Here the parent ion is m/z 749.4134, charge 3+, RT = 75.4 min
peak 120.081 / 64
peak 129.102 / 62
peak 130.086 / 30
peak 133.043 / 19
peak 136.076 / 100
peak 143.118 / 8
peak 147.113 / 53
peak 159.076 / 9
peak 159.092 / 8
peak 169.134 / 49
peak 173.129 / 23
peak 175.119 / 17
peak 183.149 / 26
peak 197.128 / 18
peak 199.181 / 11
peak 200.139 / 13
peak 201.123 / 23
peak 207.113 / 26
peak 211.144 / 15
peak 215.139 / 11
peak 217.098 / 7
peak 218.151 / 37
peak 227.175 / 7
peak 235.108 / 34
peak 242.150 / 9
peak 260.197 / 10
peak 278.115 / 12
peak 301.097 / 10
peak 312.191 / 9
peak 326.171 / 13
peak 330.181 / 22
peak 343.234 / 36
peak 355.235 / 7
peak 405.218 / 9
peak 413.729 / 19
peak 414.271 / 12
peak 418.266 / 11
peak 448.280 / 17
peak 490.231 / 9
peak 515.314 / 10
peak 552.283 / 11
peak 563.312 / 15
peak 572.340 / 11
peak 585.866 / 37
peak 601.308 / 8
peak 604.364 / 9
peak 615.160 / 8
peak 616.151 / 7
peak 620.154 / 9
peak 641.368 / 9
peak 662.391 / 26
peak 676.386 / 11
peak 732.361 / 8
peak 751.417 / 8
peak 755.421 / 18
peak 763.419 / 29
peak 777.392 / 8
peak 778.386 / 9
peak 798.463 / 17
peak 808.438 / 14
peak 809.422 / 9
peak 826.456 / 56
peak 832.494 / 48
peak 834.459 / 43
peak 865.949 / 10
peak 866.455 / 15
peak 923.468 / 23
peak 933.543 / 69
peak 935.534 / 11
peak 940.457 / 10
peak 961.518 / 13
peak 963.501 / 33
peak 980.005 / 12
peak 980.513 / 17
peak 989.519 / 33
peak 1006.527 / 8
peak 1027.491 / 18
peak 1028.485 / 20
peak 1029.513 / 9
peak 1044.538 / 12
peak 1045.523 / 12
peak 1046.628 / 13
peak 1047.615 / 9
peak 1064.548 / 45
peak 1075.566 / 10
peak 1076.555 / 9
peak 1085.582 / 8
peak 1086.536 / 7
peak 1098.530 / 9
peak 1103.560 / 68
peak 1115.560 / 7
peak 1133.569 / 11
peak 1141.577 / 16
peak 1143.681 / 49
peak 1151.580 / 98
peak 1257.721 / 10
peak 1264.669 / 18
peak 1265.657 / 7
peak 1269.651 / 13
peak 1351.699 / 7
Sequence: VRTNIGNAYNPLTGIFTAPVK - confident
Monoisotopic mass: 2245.2219 Da; Precursor mass error: -1.6 ppm; Intensity explained: 44%; Taxon: Dicentrarchus labrax
Assignments: 136.076 [Imm-Y]; 933.543 [y9]; 1103.560 [b10]; 120.081 [b2-NH3^2]; 129.102 [y1-H2O]; 826.456 [b8]; 147.113 [y1]; 1143.681 [y11]; 832.494 [y8]; 343.234 [y3]; 989.519 [b9]; 130.086 [y1-NH3]; 662.391 [y6]; 413.729 [b8^2]; 755.421 [b7]; 798.463 [a8]; 866.455 [b16^2]; 808.438 [b8-H2O]; 961.518 [a9]; 1046.628 [y10]; 414.271 [y4]; 552.283 [b10^2]; 572.340 [y11^2]; 1075.566 [a10]; 515.314 [y5]; 1257.721 [y12]; 312.191 [int PLT]; 641.368 [b6]; 405.218 [b8-NH3^2]; 809.422 [b8-NH3]; 1086.536 [b10-NH3]
Another precursor seems to contribute: FSISTEASLDSTLK, charge 2, m/z 749.88; its peaks: 235.108 [b2]; 260.197 [y2]; 448.280 [y4]; 676.386 [y6]; 763.419 [y7]; 834.459 [y8]; 963.501 [y9]; 1064.548 [y10]; 1151.580 [y11]; 1264.669 [y12]; 1351.699 [y13]

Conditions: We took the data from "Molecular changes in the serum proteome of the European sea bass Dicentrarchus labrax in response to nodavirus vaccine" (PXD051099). Material from Dicentrarchus labrax was analysed. The peptides come from proteins digested with trypsin. MS used: Orbitrap Exploris 480.